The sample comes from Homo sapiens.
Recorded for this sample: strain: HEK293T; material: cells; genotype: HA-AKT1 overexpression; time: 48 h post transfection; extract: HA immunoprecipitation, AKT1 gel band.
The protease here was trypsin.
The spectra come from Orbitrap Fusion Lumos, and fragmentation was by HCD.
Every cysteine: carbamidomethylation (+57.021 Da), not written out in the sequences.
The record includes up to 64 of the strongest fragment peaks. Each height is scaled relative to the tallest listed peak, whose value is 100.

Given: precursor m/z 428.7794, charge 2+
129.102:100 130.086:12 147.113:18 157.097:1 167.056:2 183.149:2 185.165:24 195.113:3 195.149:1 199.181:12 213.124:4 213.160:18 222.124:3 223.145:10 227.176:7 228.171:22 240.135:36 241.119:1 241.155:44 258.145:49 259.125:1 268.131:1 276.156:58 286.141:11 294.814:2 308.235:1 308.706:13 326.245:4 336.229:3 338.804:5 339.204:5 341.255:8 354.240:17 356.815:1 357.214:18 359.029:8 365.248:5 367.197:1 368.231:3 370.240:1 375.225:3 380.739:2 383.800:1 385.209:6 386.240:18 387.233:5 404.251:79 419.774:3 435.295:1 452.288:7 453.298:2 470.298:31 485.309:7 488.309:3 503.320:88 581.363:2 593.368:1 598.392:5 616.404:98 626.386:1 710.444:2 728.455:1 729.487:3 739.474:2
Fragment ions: 147.113 y1 +K, 276.156 y2 +E, 404.251 y3 +K, 503.320 y4 +V, 616.404 y5 +L, 308.706 y5^2+, 729.487 y6 +I, 365.248 y6^2+, 241.155 b2 +[Formyl]-VI, 354.240 b3 +L, 710.444 b6 +VKE, 129.102 y1-18, 130.086 y1-17, 258.145 y2-18, 386.240 y3-18, 485.309 y4-18, 598.392 y5-18, 223.145 b2-18, 336.229 b3-18, 435.295 b4-18, 213.160 a2, 326.245 a3, 419.774 prec-18^2+, 199.181 internal IL-28, 227.176 internal IL, 228.171 internal VK, 339.204 internal VKE-18, 341.255 internal LVK, 357.214 internal VKE, 470.298 internal LVKE
Hits:
1. [Formyl]-VILVKEK [85%]
PTMs: formylation on the N-terminus; Molecular formula: C40H73N9O11; Theoretical neutral mass: 855.5430 Da; Share of listed intensity explained: 83%; Bond coverage: 6 of 6; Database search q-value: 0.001; Organism: Homo sapiens